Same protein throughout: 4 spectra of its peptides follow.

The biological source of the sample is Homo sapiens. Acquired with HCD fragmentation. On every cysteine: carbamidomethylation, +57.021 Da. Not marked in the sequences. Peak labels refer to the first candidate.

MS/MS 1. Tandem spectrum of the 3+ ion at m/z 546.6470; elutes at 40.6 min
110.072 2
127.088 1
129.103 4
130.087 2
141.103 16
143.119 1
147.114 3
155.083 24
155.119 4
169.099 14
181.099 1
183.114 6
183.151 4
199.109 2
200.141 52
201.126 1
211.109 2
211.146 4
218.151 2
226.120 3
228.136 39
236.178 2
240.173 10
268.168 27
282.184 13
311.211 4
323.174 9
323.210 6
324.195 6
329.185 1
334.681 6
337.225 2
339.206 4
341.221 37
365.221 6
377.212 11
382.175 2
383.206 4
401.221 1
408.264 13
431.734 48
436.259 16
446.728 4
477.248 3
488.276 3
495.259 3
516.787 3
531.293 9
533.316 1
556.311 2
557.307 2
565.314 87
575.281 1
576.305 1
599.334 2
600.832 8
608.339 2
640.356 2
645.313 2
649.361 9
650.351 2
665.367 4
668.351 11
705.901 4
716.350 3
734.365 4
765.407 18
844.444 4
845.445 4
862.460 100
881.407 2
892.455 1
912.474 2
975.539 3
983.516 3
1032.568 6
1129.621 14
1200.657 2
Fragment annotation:
ion	m/z
Imm-H	110.072
int(PG-CO)	127.088
y1-H2O	129.103
y1-NH3	130.087
int(PA-CO)	141.103
y1	147.114
int(PG)	155.083
int(PA)	169.099
int(LP-CO)	183.151
a2	200.141
y2-NH3	201.126
b2-NH3	211.109
int(LP)	211.146
y2	218.151
int(APG)	226.120
b2	228.136
int(PGL)	268.168
int(LPA)	282.184
int(PAPG)	323.174
b3-H2O	323.210
b3-NH3	324.195
y3-NH3	329.185
y6++	334.681
int(APGL)	339.206
b3	341.221
int(PGLP)	365.221
y7++	383.206
y8++	431.734
int(PAPGL)	436.259
y9++	488.276
y10++	516.787
y5	531.293
int(PAPGLP)	533.316
y11++	565.314
int(PGLPPH)	599.334
y12++	600.832
int(PPHGQQ)	645.313
y13++	649.361
y6	668.351
y14++	705.901
y7	765.407
y8	862.460
y9	975.539
y10	1032.568
y11	1129.621
y12	1200.657
Peptide matches: {"NLLPAPGLPPHGQQAK": "99%"}

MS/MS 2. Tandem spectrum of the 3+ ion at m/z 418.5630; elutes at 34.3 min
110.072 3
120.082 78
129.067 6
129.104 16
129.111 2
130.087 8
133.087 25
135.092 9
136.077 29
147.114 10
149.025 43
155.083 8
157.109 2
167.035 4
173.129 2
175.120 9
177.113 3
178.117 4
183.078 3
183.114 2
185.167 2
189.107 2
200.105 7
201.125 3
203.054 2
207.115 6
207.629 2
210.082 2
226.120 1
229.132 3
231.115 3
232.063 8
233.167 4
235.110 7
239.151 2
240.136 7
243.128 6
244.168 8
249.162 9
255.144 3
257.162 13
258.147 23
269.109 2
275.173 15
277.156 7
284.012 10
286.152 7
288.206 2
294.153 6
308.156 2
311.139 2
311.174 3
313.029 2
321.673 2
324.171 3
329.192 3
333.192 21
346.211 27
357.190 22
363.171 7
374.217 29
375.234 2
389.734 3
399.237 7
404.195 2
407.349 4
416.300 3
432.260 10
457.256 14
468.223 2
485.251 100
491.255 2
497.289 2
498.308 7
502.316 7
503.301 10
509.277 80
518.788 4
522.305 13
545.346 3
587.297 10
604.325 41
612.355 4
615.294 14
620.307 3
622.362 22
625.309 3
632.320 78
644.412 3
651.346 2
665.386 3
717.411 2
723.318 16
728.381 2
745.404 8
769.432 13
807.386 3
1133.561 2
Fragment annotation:
ion	m/z
Imm-F	120.082
y1-H2O	129.104
y1-NH3	130.087
Imm-Y	136.077
y1	147.114
int(AQ)	200.105
int(YA-CO)	207.115
int(YA)	235.110
b4++	243.128
int(LY-CO)	249.162
y4++	255.144
y2-H2O	257.162
y2-NH3	258.147
y2	275.173
int(LY)	277.156
b2	286.152
a3	329.192
y3	346.211
b3	357.190
int(YAQ)	363.171
a4	457.256
b4-NH3	468.223
b4	485.251
y4	509.277
a5	604.325
b5-NH3	615.294
y5	622.362
b5	632.320
a6	717.411
b6-NH3	728.381
b6	745.404
y6	769.432
Peptide matches: {"REAQFLYAQK": "99%"}

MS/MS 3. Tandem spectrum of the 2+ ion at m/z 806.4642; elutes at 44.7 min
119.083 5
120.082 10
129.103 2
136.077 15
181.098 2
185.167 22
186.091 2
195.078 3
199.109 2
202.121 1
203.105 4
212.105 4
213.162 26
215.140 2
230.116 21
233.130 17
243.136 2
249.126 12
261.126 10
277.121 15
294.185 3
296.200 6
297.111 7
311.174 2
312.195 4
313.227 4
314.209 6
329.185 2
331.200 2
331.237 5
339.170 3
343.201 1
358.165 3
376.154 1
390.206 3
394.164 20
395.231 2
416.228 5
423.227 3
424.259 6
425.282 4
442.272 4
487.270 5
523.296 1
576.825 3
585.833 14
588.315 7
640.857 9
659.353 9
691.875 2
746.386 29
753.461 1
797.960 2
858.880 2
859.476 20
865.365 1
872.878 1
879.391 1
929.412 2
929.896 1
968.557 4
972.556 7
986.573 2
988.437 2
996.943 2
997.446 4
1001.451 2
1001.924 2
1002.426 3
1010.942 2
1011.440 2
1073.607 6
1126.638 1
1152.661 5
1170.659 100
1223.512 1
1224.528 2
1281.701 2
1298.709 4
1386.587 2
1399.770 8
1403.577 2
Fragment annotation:
ion	m/z
int(PT-H2O)	181.098
a2	185.167
int(PT)	199.109
int(TQ-CO)	202.121
y2	203.105
int(TQ-H2O)	212.105
b2	213.162
int(TL)	215.140
int(TQ)	230.116
int(PTL-H2O)	294.185
b3-H2O	296.200
int(VTQ-H2O)	311.174
int(PTL)	312.195
b3	314.209
int(VTQ)	329.185
y4	416.228
b4-H2O	424.259
int(PTLL)	425.282
b4	442.272
y5	487.270
y12-H2O++	576.825
y12++	585.833
y6	588.315
y13-H2O++	640.857
y7	659.353
y14-NH3++	691.875
y8	746.386
b7	753.461
precursor-NH3++	797.960
y9	859.476
y10	972.556
y11	1073.607
y12	1170.659
y13-NH3	1281.701
y13	1298.709
y14	1399.770
Peptide matches: {"LVTQPTLLSATAGRPS": "99%"}

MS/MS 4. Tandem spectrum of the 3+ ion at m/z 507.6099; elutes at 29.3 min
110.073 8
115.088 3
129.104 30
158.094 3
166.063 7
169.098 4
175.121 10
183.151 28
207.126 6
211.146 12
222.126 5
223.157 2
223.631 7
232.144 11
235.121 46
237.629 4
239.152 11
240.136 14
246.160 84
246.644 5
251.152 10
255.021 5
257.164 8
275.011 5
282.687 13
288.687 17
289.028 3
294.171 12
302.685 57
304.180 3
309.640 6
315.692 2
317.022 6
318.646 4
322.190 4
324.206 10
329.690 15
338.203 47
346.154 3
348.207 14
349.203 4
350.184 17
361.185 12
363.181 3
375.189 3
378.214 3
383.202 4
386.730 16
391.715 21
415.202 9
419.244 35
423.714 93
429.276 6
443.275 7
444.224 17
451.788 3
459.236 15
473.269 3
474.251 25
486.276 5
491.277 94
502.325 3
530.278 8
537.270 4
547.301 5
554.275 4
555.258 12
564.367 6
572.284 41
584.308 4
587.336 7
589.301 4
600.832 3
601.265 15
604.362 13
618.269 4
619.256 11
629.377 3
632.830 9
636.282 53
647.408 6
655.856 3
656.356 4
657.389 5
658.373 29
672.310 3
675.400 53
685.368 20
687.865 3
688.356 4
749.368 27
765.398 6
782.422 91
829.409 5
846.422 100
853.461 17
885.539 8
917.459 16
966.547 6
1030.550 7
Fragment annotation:
ion	m/z
Imm-H	110.073
y1-NH3	158.094
b3-NH3++	169.098
y1	175.121
int(PL-CO)	183.151
int(PH-CO)	207.126
int(PL)	211.146
int(HL-CO)	223.157
int(PH)	235.121
b4-NH3++	237.629
b2-H2O	239.152
b2-NH3	240.136
y2	246.160
int(HL)	251.152
b2	257.164
b5-NH3++	294.171
b5++	302.685
y5-H2O++	309.640
y5++	318.646
int(HLA)	322.190
b6-NH3++	329.690
b6++	338.203
int(PHL)	348.207
y3	361.185
int(QPH)	363.181
y6++	375.189
b7-NH3++	378.214
b7++	386.730
y7-CH4SO++	391.715
y7-NH3++	415.202
int(PHLA)	419.244
y7++	423.714
b8++	443.275
y4-CH4SO	444.224
y8++	459.236
b4-H2O	473.269
b4-NH3	474.251
precursor-CH4SO+++	486.276
b4	491.277
y5-CH4SO	572.284
y10++	584.308
b5-NH3	587.336
y11-CH4SO++	600.832
b5	604.362
y5-H2O	618.269
y5-NH3	619.256
y11++	632.830
y5	636.282
a6	647.408
b6-H2O	657.389
b6-NH3	658.373
int(PLQM[Oxidation]DA)	672.310
b6	675.400
y6-CH4SO	685.368
y12-NH3++	688.356
y6	749.368
y7-CH4SO	782.422
y7	846.422
y8-CH4SO	853.461
b8	885.539
y8	917.459
y9-CH4SO	966.547
y9	1030.550
Peptide matches: {"KQPHLAPLQM[Oxidation]DAR": "99%"}

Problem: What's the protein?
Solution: AT-rich interactive domain-containing protein 3B (ARID3B, Q8IVW6).

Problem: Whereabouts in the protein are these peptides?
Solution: KQPHLAPLQMDAR (16-28), REAQFLYAQK (36-45), LVTQPTLLSATAGRPS (46-61), NLLPAPGLPPHGQQAK (139-154).

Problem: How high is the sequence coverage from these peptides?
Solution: 10%, that is 55 of 561 residues.